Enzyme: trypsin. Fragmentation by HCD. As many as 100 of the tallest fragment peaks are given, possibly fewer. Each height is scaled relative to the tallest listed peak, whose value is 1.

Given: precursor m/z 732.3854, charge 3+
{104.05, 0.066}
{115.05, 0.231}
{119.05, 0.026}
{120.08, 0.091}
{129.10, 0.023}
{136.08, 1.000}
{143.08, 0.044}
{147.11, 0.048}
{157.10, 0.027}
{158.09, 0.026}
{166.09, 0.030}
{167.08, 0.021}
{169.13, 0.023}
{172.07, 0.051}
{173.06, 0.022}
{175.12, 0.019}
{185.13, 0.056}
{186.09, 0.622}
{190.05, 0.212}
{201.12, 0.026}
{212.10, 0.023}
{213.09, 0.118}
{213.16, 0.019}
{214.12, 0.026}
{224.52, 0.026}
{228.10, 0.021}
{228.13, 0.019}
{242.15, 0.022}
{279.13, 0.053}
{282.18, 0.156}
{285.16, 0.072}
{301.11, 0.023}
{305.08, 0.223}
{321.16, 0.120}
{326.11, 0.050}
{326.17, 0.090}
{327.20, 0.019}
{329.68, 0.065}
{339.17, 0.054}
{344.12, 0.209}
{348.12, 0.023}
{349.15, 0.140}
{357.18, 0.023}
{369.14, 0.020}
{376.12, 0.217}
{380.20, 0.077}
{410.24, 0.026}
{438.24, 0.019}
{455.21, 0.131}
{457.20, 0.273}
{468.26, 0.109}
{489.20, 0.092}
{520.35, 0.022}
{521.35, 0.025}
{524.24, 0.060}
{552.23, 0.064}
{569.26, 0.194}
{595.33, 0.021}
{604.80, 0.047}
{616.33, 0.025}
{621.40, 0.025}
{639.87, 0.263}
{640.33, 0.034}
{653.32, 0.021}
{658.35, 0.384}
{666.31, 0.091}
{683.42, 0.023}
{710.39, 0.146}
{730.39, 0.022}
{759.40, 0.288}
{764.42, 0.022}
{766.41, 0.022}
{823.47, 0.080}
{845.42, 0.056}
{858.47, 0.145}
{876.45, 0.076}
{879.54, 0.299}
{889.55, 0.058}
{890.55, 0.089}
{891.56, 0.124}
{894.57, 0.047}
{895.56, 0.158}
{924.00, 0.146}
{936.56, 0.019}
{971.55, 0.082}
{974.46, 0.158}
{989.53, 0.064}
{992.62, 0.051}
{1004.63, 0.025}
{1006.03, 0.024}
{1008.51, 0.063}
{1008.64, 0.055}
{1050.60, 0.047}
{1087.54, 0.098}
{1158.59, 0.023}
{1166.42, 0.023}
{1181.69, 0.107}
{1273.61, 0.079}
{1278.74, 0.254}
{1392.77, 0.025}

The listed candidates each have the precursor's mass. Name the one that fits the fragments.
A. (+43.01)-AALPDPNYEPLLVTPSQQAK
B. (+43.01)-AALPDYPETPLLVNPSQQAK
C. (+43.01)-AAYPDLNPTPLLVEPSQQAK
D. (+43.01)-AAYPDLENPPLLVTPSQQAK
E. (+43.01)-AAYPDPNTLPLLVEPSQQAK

D, which is (+43.01)-AAYPDLENPPLLVTPSQQAK. In terms of matched b and y ions, the counts are 10 for A, 5 for B, 7 for C, 14 for D and 7 for E.

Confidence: 99%
What each peak is: b1+ (115.05) | y1-H2O+ (129.10) | imm(Y) (136.08) | y1+ (147.11) | a2+ (158.09) | b2+ (186.09) | y2-NH3+ (201.12) | int. NP (212.10) | int. PD (213.09) | int. LV (213.16) | a3+ (321.16) | int. PDL (326.17) | y6++ (329.68) | int. LEN-H2O (339.17) | b3+ (349.15) | int. LEN (357.18) | y7++ (380.20) | int. PDLE (455.21) | int. PPLLV (520.35) | int. PDLEN (569.26) | int. PPLLVT (621.40) | y12++ (639.87) | y6+ (658.35) | int. PDLENP (666.31) | y7+ (759.40) | y8+ (858.47) | y17++ (924.00) | y9+ (971.55) | y11+ (1181.69) | y12+ (1278.74)